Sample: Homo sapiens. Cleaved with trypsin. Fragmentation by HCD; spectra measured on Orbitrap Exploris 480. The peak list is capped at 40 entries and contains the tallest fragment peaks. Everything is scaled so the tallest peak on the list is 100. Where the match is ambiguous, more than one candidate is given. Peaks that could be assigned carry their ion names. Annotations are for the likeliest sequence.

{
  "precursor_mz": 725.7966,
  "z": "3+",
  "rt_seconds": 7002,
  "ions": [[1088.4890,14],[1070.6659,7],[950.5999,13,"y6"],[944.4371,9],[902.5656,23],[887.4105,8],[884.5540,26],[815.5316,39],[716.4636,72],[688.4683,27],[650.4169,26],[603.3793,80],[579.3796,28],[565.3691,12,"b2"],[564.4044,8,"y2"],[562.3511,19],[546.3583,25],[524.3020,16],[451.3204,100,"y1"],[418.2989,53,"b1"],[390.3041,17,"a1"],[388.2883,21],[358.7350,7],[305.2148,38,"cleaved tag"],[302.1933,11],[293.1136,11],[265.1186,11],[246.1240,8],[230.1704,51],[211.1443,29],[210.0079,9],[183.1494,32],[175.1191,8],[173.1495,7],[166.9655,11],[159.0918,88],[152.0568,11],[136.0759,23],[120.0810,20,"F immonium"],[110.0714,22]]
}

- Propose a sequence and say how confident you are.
  [TMTpro]-LFVK[TMTpro]EPAAFLK[TMTpro] 99%

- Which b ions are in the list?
  b1 and b2.

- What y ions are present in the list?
  y1, y2 and y6.